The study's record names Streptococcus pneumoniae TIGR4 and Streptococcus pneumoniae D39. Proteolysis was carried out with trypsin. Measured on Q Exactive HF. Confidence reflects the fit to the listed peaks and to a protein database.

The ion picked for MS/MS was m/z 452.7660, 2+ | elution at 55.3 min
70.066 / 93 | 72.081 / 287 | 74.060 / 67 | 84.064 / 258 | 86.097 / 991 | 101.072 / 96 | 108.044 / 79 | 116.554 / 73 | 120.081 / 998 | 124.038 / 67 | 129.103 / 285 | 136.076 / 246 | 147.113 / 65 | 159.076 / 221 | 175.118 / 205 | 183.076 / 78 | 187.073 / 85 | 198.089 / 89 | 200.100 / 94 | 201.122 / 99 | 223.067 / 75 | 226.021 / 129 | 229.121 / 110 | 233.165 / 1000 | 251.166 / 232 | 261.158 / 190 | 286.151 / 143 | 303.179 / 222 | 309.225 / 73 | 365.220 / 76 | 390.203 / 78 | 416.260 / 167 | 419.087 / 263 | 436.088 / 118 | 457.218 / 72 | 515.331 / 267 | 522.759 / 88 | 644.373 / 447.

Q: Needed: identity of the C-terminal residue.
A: Arginine, symbol R.

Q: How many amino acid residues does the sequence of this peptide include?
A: It has 8 residues.

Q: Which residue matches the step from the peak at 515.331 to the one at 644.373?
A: A difference of 129.042 is observed; it matches glutamate (E), residue mass 129.043.

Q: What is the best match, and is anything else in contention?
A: FIEVIGAR
Posterior probability: 0.99

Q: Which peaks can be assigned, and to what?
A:
- 72.08: imm(V)
- 86.10: imm(L/I)
- 120.08: imm(F)
- 175.12: y1
- 201.12: internal EV-CO
- 229.12: internal EV
- 233.17: a2
- 261.16: b2
- 286.15: y3-NH3
- 303.18: y3
- 390.20: b3
- 416.26: y4
- 515.33: y5
- 644.37: y6

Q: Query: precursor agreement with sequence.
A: Against the calculated m/z of 452.7662, the error is -0.4 ppm.

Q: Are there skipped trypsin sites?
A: It has none.

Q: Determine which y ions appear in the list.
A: y1, y3, y4, y5 and y6.

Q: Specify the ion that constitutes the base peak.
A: The identity of the m/z 233.165 peak is a2: the first 2 residues (FI), charge 1+, minus CO.